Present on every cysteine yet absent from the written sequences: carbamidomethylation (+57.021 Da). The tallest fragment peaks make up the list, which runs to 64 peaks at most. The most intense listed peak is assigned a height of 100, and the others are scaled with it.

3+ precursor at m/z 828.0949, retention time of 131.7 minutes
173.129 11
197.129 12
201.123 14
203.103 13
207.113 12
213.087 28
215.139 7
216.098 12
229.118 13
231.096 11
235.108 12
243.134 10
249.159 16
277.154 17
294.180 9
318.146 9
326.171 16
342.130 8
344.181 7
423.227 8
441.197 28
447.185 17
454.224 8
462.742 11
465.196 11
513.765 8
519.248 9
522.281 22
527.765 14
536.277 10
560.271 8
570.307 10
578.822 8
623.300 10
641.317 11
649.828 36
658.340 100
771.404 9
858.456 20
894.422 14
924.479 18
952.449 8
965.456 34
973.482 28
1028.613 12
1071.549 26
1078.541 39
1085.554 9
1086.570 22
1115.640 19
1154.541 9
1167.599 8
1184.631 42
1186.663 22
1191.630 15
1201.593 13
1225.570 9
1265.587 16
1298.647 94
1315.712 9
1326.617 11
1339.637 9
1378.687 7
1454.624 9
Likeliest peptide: VPLKEENNFLPDLDSIPEDVAK
Confidence in the match: highly likely, 90%
Formula: C111H176N26O38
Precursor error: -0.4 ppm
Intensity explained: 52%
Cleavages seen: 9 of 21
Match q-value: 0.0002
Protein's organism: Aquifex aeolicus
Cleavage: one end was not made by the enzyme
Peak identities: 658.340: y6, 1298.647: y12, 1184.631: b10, 649.828: y12 2+, 441.197: int. PDLD, 213.087: int. PD, 973.482: y9, 1071.549: b9, 1086.570: y10, 858.456: y8, 924.479: b8, 326.171: int. LPD, 527.765: b9-NH3 2+, 201.123: y2-NH3, 1201.593: y11, 229.118: int. DL, 197.129: b2, 462.742: b8 2+, 641.317: y6-NH3, 536.277: b9 2+, 1167.599: b10-NH3, 342.130: int. PED

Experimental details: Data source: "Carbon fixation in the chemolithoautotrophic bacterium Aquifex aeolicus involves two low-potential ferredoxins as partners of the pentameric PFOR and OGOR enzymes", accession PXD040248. The analysed material came from Aquifex aeolicus. Recorded for this sample: strain: VF5; material: cells; medium: SME mineral medium with thiosulfate under H2/CO2; time: late exponential phase; extract: total protein extract (5% SDS), S-Trap digestion. The proteins were cleaved with trypsin. Acquisition: HCD on Q Exactive.